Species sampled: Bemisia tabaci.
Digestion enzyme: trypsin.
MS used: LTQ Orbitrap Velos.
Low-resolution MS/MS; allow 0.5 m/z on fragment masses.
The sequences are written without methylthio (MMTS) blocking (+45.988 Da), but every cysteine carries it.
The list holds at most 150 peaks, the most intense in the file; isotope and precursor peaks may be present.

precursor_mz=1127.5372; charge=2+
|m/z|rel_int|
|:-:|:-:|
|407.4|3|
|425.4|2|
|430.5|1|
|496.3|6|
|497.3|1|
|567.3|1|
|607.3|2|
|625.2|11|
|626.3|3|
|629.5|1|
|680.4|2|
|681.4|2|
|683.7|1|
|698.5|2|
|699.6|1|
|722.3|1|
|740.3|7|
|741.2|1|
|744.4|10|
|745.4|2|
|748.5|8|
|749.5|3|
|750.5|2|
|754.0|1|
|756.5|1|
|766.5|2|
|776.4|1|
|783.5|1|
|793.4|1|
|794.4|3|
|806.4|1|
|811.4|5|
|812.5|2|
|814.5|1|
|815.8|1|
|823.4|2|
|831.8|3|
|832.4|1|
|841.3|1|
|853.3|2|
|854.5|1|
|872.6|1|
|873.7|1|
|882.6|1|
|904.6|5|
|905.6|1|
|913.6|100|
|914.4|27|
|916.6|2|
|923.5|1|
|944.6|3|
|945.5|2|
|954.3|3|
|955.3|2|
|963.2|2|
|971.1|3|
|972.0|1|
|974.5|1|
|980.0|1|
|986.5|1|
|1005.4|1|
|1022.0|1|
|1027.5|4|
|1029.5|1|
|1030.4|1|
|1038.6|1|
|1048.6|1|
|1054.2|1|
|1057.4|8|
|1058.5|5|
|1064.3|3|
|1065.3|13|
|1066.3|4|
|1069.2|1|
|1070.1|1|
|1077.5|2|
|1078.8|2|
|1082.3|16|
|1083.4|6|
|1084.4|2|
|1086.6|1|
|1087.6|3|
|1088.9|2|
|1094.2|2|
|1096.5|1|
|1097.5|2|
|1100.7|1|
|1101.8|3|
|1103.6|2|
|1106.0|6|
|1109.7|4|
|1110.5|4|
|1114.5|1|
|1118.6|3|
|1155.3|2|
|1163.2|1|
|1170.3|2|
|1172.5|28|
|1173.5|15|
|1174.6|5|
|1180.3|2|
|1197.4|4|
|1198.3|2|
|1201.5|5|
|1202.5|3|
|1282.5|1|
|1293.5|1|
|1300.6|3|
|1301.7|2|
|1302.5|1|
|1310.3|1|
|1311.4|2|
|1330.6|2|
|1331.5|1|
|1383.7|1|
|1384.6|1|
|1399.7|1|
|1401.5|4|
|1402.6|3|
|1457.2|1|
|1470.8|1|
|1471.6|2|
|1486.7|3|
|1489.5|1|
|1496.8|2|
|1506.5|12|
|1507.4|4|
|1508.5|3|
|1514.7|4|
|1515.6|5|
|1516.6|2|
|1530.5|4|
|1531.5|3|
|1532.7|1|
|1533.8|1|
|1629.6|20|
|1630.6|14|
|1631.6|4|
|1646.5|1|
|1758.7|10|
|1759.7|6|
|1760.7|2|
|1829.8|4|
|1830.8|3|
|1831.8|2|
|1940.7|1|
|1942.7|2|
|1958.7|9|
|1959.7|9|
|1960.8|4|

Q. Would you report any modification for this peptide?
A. None to report.

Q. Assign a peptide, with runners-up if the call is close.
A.
1) VTIDYRPVIDQTLDEAECK (prob. 99%)

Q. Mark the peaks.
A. 913.6 (y15++) | 1172.5 (b10) | 1629.6 (b14) | 1082.3 (y9) | 1173.5 (b10 iso1) | 1630.6 (b14 iso1) | 1065.3 (y9-NH3) | 1506.5 (y13) | 625.2 (y5) | 1758.7 (b15) | 1958.7 (b17) | 1959.7 (b17 iso1) | 1057.4 (b9) | 748.5 (b6) | 740.3 (y6) | 1759.7 (b15 iso1) | 1083.4 (y9 iso1) | 1058.5 (b9 iso1) | 1515.6 (b13 iso1) | 1507.4 (y13 iso1) | 1197.4 (y10) | 1027.5 (y17++) | 1514.7 (b13) | 1066.3 (y9-NH3 iso1) | 1829.8 (b16) | 1401.5 (b12) | 831.8 (y14++) | 1300.6 (b11) | 954.3 (y8) | 944.6 (b8) | 749.5 (b6 iso1) | 1064.3 (y9-H2O) | 1830.8 (b16 iso1) | 1118.6 (p-H2O++) | 1486.7 (a13) | 626.3 (y5 iso1) | 1402.6 (b12 iso1) | 1198.3 (y10 iso1) | 1301.7 (b11 iso1) | 955.3 (y8 iso1) | 945.5 (b8 iso1) | 741.2 (y6 iso1)